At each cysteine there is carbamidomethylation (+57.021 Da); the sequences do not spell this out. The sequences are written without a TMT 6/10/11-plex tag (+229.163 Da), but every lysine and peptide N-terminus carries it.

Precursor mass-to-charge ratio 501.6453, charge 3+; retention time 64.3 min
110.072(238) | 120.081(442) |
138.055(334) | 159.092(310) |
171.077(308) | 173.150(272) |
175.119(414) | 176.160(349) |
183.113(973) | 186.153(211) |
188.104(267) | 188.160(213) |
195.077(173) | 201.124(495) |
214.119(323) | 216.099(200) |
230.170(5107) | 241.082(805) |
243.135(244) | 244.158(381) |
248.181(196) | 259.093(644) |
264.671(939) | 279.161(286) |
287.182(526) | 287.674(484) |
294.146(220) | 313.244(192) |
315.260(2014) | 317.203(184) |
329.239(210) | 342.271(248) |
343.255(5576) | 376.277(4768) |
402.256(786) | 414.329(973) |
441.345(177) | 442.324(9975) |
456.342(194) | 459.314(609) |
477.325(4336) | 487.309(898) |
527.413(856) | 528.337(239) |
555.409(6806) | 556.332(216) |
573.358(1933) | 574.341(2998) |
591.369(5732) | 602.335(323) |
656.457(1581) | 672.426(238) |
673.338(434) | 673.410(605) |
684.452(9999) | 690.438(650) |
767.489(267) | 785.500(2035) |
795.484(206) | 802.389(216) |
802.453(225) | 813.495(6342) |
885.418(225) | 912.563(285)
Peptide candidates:
* IVIEEVNTK (confidence 0.99)
PTMs: only the fixed ones; Theoretical neutral mass: 1501.9121 Da; Precursor error: +1.3 ppm; Explained intensity: 87%; Cleavages seen: 8 of 8; From protein: RE01590p (Dmel\CG13126, Q9VL60); Location: 105-113; Measured neutral mass: 1501.914 Da; Order not fixed by the main ion series: none
Peak identities:
internal-NT-CO: 188.104
internal-VN: 214.119
internal-NT: 216.099
whole tag: 230.170
internal-EE-H2O: 241.082
internal-IE: 243.135
internal-EE: 259.093
y3-H2O 2+: 287.182
y3-NH3 2+: 287.674
a1: 315.260
b1: 343.255
y1: 376.277
a2: 414.329
b2: 442.324
y2-H2O: 459.314
y2: 477.325
a3: 527.413
b3: 555.409
y3-H2O: 573.358
y3-NH3: 574.341
y3: 591.369
a4: 656.457
y4-H2O: 672.426
y4-NH3: 673.410
b4: 684.452
y4: 690.438
a5: 785.500
b5-H2O: 795.484
y5-NH3: 802.453
b5: 813.495
b6: 912.563

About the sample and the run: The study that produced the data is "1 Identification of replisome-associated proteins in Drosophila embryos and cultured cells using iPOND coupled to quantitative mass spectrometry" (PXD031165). Species: Drosophila melanogaster. Conditions of this sample: extract: iPOND streptavidin pull-down of EdU-labelled nascent chromatin; multiplexed conditions: EdU pulse and thymidine chase replicates. Proteolytic enzyme: trypsin. Acquired with HCD fragmentation.